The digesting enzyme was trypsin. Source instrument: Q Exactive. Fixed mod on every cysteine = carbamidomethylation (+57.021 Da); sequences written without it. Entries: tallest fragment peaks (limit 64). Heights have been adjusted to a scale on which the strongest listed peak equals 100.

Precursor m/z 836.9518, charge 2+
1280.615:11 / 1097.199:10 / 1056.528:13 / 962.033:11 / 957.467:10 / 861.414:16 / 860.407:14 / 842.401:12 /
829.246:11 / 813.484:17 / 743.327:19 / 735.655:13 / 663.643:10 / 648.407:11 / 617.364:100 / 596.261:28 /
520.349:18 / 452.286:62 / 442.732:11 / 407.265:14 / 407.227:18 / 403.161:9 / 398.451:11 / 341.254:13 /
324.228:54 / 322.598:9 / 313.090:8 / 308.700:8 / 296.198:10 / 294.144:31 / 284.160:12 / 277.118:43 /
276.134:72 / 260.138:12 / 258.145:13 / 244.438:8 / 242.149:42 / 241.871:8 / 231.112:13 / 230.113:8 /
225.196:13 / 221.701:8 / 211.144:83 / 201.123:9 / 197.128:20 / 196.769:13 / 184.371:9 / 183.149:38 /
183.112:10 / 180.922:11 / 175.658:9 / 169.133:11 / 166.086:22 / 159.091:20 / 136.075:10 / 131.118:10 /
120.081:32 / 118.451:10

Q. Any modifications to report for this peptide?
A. None.

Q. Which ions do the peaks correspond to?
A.
y1	166.086
y2	294.144
y3	407.227
y5	617.364
y7	813.484
b2	201.123
b8	860.407
b9	957.467
b10	1056.528
y2-H2O	276.134
y2-NH3	277.118
b2-H2O	183.112
b3-H2O	284.160
b7-H2O	743.327
b8-H2O	842.401
TGV internal	258.145
VPV internal	296.198
PLL internal	324.228
TWD internal	403.161
PVPL internal	407.265
PLLQ internal	452.286
PVPLL internal	520.349
PVPLLQ internal	648.407
immonium F	120.081
immonium W	159.091
b8 isotope	861.414

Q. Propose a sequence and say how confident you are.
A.
#1 VTTWDTGVPVPLLQF (0.99)

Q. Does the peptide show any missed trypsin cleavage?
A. The peptide contains none.